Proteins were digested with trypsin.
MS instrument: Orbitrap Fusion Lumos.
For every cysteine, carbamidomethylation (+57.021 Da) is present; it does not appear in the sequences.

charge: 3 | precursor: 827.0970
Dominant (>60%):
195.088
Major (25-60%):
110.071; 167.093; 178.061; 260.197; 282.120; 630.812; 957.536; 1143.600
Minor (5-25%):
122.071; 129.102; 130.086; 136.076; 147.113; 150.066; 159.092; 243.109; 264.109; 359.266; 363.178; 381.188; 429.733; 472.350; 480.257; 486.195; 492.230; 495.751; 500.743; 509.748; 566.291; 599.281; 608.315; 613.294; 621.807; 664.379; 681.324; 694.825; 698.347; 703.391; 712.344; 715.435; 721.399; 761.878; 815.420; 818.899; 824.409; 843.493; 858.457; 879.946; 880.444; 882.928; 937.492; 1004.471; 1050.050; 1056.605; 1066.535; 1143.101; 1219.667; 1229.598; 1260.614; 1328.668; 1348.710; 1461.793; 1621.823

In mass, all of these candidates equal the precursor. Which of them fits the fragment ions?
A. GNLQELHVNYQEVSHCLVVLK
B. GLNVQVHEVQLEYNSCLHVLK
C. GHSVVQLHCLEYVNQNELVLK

It is C, GHSVVQLHCLEYVNQNELVLK. b and y ion matches: 3 for A, 3 for B and 32 for C.

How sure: 0.99
Ion assignments:
mz,ion
110.071,imm(H)
129.102,y_1-H2O
130.086,y_1-NH3
136.076,imm(Y)
147.113,y_1
167.093,a_2
195.088,b_2
243.109,internal-NQ
260.197,y_2
264.109,b_3-H2O
282.120,b_3
359.266,y_3
363.178,b_4-H2O
381.188,b_4
429.733,b_8(2+)
472.350,y_4
480.257,b_5
486.195,internal-NQNE
500.743,b_9-H2O(2+)
509.748,b_9(2+)
566.291,b_10(2+)
608.315,b_6
621.807,b_11-H2O(2+)
630.812,b_11(2+)
703.391,b_7-H2O
712.344,b_12(2+)
715.435,y_6
721.399,b_7
761.878,b_13(2+)
818.899,b_14(2+)
843.493,y_7
858.457,b_8
879.946,y_14(2+)
880.444,y_14(2+) 13C
882.928,b_15(2+)
957.536,y_8
1004.471,b_17(2+)
1050.050,y_17(2+)
1056.605,y_9
1143.101,y_19(2+)
1143.600,y_19(2+) 13C
1219.667,y_10
1260.614,b_11
1348.710,y_11
1461.793,y_12
1621.823,y_13